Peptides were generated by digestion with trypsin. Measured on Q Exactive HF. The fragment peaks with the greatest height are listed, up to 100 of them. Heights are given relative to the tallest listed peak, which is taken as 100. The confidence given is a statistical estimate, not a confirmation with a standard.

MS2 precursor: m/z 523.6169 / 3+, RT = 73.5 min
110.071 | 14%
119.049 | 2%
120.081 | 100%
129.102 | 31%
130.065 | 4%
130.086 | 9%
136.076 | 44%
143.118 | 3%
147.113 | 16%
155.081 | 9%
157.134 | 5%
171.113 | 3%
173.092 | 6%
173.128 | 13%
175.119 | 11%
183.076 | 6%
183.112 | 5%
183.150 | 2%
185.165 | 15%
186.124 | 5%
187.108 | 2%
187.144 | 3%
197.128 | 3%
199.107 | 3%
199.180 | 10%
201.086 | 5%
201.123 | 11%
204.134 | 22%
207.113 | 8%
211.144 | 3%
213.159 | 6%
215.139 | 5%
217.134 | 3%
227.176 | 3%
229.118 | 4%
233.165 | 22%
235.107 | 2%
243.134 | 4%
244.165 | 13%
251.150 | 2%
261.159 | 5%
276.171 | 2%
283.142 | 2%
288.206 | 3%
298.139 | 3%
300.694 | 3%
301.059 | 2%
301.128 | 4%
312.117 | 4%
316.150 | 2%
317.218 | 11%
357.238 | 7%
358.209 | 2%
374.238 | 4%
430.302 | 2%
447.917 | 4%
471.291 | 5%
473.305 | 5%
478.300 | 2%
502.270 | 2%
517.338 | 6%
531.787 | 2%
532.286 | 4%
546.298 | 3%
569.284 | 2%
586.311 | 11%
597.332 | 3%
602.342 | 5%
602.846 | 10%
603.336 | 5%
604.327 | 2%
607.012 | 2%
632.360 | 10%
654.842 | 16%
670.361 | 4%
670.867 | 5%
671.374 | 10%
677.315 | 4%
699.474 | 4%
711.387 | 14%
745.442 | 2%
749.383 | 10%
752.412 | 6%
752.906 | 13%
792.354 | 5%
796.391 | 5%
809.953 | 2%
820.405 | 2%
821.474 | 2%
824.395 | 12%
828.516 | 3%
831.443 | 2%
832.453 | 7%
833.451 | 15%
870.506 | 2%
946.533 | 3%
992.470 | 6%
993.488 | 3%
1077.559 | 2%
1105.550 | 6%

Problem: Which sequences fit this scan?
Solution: FLDRYEIDSLIGK
P(correct): 0.99

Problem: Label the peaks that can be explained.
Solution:
F immonium: 120.081
Y immonium: 136.076
y1-H2O: 129.102
a2: 233.165
y2: 204.134
y1: 147.113
y11^2: 654.842
y12^2: 711.387
SL-CO internal: 173.128
b6: 824.395
SL internal: 201.123
y3: 317.218
LI-CO internal: 199.180
y6: 632.360
y1-NH3: 130.086
y5: 517.338
y2-H2O: 186.124
b2: 261.159
EI-CO internal: 215.139
SL-H2O internal: 183.112
LD internal: 229.118
b4: 532.286
EI internal: 243.134
IG-CO internal: 143.118
IDS-H2O internal: 298.139
IG internal: 171.113
LI internal: 227.176
y10^2: 597.332
y7: 745.442
IDS internal: 316.150
y2-NH3: 187.108
y4: 430.302

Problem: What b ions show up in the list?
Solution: b2, b4 and b6.